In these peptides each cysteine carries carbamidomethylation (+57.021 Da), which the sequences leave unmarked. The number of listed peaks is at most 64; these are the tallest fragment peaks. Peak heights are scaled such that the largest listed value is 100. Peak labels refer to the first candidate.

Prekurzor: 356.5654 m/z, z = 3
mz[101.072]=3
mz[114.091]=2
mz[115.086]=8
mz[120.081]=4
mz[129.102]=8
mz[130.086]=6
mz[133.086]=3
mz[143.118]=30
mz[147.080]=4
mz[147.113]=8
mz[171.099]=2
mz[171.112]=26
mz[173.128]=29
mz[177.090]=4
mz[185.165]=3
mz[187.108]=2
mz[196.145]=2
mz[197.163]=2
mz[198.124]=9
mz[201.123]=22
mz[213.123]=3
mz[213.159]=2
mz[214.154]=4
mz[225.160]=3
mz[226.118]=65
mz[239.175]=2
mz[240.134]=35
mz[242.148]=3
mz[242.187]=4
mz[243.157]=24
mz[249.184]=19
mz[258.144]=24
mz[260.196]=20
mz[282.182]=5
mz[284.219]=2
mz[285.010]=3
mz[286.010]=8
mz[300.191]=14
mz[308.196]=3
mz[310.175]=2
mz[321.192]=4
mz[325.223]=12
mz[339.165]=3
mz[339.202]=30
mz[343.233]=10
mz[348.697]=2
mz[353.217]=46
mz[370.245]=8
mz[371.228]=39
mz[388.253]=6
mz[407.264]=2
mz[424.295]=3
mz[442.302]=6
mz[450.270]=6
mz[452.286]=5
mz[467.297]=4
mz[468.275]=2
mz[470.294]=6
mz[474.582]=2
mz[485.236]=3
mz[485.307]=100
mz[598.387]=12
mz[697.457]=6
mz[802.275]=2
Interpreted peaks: y4 = 485.307; int PQ = 226.118; b4-H2O = 353.217; b4 = 371.228; b3-H2O = 240.134; a2 = 143.118; int LPQ = 339.202; int SL-CO = 173.128; b2 = 171.112; b3 = 258.144; y4^2+ = 243.157; int SL = 201.123; y2 = 260.196; int VSL = 300.191; y5 = 598.387; a4 = 343.233; int PQ-CO = 198.124; y1 = 147.113; y3-H2O = 370.245; y1-H2O = 129.102; y6 = 697.457; y3 = 388.253; b5 = 470.294; y1-NH3 = 130.086; a5 = 442.302; int VSL-H2O = 282.182; b5-H2O = 452.286; y4-H2O = 467.297; int QL-CO = 214.154; y2-H2O = 242.187; int LV-CO = 185.165; int QL = 242.148; imm. Q = 101.072; y4-NH3 = 468.275; int VS = 187.108; int LV = 213.159
Best candidate: AVSLVLPQLK (confidence 0.99)
Theoretical neutral mass: 1066.6750 Da
Share of listed intensity explained: 85%
Bonds covered: 8 of 9
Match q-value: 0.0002
Organism: Marchantia polymorpha
Precursor neutral mass: 1066.674 Da
Order not shown by the fragments: A1-V2

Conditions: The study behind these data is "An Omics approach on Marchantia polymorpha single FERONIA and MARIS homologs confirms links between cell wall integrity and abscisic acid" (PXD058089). The analysed material came from Marchantia polymorpha. Conditions of this sample: run type: fraction series; material: thallus with rhizoids; pooled conditions: Tak-1, Tak-2, Mpfer-1, Mpmri-1; extract: strong cation exchange fractionation; fraction: SCX fraction 6. The sample was digested using trypsin. MS instrument: Q Exactive Plus | fragmentation: HCD.